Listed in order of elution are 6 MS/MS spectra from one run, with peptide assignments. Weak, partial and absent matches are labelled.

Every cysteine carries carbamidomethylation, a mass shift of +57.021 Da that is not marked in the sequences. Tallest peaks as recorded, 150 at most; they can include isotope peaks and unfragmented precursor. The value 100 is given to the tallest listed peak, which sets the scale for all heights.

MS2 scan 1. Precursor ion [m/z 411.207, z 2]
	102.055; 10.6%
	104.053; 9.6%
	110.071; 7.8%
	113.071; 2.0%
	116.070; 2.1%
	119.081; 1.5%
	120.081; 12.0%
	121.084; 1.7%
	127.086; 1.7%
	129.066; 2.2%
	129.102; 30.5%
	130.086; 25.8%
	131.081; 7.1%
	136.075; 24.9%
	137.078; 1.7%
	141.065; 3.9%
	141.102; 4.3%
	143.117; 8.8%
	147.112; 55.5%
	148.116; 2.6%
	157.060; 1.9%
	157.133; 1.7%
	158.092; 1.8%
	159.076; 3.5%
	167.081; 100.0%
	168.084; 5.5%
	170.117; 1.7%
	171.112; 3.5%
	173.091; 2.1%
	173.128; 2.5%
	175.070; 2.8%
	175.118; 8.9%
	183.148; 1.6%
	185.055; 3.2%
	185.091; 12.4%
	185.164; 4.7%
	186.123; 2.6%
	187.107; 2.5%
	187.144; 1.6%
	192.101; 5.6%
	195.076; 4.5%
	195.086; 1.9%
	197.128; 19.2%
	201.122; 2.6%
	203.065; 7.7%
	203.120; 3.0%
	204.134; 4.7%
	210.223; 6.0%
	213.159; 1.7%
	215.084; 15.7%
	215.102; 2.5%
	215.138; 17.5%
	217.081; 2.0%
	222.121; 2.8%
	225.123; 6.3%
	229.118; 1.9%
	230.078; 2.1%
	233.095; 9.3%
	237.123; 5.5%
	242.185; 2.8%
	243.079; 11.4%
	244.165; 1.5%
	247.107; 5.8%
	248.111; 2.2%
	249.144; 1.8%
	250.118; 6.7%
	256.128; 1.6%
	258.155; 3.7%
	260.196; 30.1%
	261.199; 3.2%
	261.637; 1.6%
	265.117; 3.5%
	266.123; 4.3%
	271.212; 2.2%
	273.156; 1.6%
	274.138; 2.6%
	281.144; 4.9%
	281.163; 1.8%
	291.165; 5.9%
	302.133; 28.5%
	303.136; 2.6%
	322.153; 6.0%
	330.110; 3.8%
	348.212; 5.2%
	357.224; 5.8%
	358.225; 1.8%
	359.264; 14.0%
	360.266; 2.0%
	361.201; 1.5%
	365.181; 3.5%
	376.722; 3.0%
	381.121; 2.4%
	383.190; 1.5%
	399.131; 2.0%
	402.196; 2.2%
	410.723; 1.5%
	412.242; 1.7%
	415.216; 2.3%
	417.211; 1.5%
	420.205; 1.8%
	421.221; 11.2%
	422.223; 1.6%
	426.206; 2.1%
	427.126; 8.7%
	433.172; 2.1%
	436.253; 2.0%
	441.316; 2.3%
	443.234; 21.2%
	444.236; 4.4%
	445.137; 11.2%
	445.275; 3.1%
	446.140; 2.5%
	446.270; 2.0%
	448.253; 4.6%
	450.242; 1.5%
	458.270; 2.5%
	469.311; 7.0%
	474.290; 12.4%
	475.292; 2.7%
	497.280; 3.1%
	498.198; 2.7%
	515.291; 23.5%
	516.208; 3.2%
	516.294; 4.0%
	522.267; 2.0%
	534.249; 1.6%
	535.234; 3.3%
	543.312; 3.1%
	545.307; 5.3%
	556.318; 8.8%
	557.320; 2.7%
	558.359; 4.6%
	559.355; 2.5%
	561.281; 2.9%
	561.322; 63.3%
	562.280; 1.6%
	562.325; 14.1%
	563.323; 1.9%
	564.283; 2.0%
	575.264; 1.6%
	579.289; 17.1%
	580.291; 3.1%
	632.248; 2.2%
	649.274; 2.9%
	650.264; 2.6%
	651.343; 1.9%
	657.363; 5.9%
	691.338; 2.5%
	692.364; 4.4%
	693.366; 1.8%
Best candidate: EMSDVIK
ID confidence: 0.98
Alternative assignments: n/a
Assignments:
147.112 y1 +K
260.196 y2 +I
359.264 y3 +V
474.290 y4 +D
561.322 y5 +S
281.163 y5^2
692.364 y6 +M
129.102 y1-H2O
130.086 y1-NH3
242.185 y2-H2O
543.312 y5-H2O
243.079 b2-H2O
330.110 b3-H2O
445.137 b4-H2O
102.055 a1
233.095 a2
402.196 p-H2O^2
302.133 internal-SDV
415.216 internal-SDVI
433.172 internal-MSDV
104.053 Imm-M
148.116 y1 13C
261.199 y2 13C
303.136 internal-SDV 13C
360.266 y3 13C
446.140 b4-H2O 13C
475.292 y4 13C
562.325 y5 13C
563.323 y5 13C2
693.366 y6 13C

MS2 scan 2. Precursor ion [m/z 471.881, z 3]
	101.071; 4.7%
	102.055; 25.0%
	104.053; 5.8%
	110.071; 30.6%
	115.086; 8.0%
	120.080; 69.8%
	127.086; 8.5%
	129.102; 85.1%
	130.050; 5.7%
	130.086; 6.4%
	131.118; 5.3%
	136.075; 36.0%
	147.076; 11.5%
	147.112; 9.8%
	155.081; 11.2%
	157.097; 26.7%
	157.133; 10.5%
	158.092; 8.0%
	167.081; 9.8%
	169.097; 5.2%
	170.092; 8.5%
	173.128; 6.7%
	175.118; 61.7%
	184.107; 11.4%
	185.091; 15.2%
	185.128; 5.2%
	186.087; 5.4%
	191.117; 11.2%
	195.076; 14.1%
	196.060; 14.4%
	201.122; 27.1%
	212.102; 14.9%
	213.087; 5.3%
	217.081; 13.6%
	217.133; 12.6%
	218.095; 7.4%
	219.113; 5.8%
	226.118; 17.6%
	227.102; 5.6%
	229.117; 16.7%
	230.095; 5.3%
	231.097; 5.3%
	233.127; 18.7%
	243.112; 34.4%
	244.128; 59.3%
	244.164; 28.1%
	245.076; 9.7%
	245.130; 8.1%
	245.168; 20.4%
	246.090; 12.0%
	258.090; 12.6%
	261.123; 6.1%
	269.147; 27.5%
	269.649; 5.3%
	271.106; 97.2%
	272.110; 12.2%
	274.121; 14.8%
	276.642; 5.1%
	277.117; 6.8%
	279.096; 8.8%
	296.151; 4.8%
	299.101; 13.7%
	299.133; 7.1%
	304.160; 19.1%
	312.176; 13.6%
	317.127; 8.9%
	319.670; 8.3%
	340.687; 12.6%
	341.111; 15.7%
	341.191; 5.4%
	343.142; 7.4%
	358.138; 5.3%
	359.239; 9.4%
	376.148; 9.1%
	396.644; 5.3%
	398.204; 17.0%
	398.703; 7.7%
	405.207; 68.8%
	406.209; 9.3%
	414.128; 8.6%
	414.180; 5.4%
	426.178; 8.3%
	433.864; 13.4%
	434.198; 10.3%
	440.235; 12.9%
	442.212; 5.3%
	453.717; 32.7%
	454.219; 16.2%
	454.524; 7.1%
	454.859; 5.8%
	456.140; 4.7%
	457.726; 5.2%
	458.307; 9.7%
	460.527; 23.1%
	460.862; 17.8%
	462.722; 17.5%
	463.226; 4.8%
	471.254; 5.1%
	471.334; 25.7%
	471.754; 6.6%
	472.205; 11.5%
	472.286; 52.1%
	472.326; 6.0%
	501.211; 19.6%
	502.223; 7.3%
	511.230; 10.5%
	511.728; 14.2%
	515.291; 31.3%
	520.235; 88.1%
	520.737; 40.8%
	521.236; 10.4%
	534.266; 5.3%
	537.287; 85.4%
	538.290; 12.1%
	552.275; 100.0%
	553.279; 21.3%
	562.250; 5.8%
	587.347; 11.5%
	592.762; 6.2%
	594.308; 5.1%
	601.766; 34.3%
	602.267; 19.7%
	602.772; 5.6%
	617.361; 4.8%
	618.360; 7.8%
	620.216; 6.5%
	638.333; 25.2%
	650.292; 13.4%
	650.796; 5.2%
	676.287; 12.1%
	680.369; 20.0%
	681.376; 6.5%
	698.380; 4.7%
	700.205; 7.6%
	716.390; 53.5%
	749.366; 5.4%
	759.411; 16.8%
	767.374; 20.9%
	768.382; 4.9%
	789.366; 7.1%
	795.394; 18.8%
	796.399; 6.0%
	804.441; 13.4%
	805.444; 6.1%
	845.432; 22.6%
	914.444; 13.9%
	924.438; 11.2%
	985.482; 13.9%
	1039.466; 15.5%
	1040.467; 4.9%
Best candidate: unknown

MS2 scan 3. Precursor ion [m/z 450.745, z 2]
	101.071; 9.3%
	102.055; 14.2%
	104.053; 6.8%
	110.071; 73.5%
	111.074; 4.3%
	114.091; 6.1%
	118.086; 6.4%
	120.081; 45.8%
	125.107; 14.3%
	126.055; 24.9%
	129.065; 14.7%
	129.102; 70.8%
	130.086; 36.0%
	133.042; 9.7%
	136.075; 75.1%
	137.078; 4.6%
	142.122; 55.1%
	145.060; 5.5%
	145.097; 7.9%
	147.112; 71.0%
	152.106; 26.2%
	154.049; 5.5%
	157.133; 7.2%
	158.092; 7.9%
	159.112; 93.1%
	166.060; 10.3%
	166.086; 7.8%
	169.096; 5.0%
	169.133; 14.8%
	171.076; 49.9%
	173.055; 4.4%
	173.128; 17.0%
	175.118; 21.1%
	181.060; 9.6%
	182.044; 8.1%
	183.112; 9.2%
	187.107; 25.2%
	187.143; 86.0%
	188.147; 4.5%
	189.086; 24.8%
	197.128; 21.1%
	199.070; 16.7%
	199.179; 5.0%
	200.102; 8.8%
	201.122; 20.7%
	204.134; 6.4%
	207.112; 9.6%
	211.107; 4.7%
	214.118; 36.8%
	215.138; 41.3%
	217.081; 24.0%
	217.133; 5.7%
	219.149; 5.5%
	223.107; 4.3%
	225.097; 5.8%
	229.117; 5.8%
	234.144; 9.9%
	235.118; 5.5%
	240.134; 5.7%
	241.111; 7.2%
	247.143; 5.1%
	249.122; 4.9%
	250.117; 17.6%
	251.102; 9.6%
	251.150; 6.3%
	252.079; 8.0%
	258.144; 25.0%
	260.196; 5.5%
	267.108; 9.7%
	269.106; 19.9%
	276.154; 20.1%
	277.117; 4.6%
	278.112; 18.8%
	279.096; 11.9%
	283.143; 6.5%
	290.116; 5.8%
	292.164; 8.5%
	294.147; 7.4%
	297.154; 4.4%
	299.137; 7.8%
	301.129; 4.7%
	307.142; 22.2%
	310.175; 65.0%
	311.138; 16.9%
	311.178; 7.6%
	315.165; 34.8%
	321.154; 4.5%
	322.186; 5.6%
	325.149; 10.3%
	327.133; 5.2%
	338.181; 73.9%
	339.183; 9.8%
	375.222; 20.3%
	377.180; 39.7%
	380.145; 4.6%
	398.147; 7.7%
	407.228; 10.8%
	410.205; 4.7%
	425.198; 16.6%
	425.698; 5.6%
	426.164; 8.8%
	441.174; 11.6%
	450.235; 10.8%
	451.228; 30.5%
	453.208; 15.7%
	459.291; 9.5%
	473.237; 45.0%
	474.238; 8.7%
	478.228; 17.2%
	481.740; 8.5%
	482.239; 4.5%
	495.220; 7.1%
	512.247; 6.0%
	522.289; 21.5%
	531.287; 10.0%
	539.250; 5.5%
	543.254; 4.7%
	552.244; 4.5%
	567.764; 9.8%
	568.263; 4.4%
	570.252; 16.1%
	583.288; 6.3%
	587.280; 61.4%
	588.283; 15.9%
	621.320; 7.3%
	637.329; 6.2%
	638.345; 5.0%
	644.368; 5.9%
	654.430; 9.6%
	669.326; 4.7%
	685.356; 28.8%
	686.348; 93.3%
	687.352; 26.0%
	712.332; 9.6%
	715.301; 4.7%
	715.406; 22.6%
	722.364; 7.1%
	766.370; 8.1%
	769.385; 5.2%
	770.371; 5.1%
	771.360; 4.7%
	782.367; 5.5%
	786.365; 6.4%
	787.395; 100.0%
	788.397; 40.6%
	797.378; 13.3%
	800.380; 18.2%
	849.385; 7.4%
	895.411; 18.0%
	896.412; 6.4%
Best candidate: LTVNYYK
ID confidence: 0.98
Alternative assignments: n/a
Assignments:
147.112 y1 +K
310.175 y2 +Y
473.237 y3 +Y
587.280 y4 +N
294.147 y4^2
686.348 y5 +V
787.395 y6 +T
215.138 b2 +LT
129.102 y1-H2O
130.086 y1-NH3
292.164 y2-H2O
570.252 y4-NH3
669.326 y5-NH3
769.385 y6-H2O
770.371 y6-NH3
197.128 b2-H2O
187.143 a2
297.154 internal-TVN-H2O
315.165 internal-TVN
377.180 internal-VNY
441.174 internal-NYY
478.228 internal-TVNY
136.075 Imm-Y
137.078 Imm-Y 13C
188.147 a2 13C
311.178 y2 13C
474.238 y3 13C
588.283 y4 13C
687.352 y5 13C
788.397 y6 13C

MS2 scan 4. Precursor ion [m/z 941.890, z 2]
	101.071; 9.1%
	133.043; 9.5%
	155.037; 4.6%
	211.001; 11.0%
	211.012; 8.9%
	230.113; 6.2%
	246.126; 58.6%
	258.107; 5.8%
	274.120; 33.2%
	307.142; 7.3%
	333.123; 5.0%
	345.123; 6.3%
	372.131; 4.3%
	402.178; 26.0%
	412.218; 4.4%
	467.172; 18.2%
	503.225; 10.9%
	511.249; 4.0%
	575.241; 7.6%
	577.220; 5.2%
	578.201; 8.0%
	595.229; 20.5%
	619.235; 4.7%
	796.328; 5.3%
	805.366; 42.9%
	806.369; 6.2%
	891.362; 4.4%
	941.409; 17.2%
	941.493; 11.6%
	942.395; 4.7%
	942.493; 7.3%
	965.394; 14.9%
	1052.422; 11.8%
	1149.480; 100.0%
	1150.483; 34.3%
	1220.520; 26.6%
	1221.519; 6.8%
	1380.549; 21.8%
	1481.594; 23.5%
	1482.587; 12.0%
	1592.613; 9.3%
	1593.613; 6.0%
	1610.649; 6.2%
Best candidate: unassigned

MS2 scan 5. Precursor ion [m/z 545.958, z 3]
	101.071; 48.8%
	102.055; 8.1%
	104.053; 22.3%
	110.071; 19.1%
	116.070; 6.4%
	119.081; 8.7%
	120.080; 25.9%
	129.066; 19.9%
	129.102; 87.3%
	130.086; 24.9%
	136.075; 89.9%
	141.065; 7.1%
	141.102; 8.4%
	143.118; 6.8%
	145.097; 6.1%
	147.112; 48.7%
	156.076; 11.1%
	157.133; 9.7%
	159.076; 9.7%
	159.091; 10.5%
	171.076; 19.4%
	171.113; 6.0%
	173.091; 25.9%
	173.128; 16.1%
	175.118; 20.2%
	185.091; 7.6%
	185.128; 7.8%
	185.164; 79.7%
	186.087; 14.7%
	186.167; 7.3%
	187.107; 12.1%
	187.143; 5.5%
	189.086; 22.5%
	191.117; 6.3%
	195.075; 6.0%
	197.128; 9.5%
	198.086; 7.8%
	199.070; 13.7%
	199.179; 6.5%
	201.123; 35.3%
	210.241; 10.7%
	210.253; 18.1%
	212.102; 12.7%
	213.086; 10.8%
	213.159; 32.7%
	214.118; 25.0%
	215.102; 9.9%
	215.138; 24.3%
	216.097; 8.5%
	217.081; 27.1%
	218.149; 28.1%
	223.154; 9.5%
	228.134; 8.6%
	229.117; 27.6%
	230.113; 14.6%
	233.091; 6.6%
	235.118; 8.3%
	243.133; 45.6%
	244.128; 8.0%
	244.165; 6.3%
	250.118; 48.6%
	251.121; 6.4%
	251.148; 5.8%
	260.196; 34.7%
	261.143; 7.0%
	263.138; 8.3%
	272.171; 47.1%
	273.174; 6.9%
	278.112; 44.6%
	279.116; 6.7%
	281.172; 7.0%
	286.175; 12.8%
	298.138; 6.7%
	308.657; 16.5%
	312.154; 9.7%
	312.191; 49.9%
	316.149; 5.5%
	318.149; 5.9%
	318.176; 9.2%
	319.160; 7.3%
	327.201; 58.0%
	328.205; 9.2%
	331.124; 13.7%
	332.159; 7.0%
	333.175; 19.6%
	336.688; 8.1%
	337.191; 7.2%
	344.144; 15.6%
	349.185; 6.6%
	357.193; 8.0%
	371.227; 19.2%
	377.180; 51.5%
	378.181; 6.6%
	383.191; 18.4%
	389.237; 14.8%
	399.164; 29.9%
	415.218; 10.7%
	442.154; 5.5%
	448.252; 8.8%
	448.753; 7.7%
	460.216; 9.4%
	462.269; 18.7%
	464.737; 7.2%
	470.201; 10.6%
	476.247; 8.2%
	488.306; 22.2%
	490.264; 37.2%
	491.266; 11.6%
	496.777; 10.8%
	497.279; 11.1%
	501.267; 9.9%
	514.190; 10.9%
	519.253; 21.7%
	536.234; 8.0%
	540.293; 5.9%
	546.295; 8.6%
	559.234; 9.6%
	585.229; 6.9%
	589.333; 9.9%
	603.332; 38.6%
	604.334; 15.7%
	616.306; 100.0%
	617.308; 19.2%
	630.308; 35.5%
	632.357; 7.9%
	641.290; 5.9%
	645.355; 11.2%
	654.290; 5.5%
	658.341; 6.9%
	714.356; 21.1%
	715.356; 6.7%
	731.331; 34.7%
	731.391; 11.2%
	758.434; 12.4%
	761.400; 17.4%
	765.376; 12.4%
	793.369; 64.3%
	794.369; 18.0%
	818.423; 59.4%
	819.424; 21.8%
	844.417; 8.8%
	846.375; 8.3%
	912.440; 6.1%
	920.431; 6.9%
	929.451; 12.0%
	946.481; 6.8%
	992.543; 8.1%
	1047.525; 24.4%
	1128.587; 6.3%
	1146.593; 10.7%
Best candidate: unidentified

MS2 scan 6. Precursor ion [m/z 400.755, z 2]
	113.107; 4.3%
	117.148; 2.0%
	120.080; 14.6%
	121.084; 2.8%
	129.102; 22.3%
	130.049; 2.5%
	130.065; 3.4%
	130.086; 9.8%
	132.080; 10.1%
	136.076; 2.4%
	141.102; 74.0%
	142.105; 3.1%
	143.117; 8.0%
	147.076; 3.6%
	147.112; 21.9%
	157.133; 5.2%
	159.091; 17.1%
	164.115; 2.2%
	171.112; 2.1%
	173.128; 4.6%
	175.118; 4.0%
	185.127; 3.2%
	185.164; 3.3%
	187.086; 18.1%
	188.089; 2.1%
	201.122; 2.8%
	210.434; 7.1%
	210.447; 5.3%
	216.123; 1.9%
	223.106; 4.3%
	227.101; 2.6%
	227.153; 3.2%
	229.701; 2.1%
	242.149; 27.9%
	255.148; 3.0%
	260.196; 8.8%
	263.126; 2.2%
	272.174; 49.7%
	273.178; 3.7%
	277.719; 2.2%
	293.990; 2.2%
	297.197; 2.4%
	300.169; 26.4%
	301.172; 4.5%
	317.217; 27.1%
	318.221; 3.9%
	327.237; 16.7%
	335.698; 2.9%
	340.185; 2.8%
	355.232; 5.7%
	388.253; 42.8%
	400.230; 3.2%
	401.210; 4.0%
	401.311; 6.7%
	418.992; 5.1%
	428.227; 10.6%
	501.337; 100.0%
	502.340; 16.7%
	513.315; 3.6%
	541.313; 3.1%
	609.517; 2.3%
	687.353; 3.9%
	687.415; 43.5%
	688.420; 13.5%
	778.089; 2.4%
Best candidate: LWIAGIK
ID confidence: 0.95
Alternative assignments: n/a
Assignments:
147.112 y1 +K
260.196 y2 +I
317.217 y3 +G
388.253 y4 +A
501.337 y5 +I
687.415 y6 +W
300.169 b2 +LW
541.313 b5 +IAG
129.102 y1-H2O
130.086 y1-NH3
335.698 y6-NH3^2
272.174 a2
513.315 a5
143.117 internal-GI-CO
157.133 internal-IA-CO
171.112 internal-GI
185.127 internal-IA
242.149 internal-IAG
355.232 internal-IAGI
428.227 internal-WIAG
159.091 Imm-W
273.178 a2 13C
301.172 b2 13C
318.221 y3 13C
502.340 y5 13C
688.420 y6 13C

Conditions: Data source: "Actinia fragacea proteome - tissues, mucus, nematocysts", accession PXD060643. In terms of species, the sample is from Actinia fragacea. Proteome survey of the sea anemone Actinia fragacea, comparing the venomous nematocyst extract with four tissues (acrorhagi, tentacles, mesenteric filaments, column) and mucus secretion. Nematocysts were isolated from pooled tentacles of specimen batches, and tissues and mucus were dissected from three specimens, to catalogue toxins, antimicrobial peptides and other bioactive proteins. Sample details: extract: SDT buffer protein extract, trypsin digest. The sample was digested using trypsin. Instrument | Q Exactive HF.